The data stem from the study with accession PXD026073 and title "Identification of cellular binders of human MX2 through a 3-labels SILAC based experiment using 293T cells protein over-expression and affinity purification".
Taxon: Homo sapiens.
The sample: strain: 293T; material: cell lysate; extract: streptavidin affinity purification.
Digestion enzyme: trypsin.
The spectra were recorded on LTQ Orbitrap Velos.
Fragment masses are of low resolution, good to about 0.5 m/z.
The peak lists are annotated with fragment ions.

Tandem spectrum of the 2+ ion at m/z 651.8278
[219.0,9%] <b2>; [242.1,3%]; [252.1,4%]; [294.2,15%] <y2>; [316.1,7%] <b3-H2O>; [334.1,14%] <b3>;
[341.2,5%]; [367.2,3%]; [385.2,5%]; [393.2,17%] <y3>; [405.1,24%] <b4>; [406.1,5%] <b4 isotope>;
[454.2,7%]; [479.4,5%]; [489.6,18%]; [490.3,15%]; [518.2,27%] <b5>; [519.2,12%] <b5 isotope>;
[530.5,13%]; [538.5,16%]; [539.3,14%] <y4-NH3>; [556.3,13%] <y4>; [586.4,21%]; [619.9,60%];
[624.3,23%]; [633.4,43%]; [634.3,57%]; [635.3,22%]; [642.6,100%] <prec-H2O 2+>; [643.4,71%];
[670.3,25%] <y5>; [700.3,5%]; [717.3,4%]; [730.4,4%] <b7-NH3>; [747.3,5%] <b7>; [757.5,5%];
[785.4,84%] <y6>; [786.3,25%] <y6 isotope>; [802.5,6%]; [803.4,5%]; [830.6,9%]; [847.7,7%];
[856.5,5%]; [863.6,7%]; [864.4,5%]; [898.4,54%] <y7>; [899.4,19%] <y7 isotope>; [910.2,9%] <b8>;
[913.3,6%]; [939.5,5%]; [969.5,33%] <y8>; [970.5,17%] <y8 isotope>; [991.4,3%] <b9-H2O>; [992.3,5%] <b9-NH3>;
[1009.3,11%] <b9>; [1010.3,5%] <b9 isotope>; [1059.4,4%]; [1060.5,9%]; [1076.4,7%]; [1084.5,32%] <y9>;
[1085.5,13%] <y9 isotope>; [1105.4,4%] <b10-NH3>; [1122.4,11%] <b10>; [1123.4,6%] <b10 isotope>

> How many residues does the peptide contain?
It has 11 residues.

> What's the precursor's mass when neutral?
Taking the proton mass 1.00728 off the m/z and then multiplying by 2 gives 1301.641 Da.

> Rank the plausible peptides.
M(ox)ADALDNYVIR(+6)
Posterior probability: 99%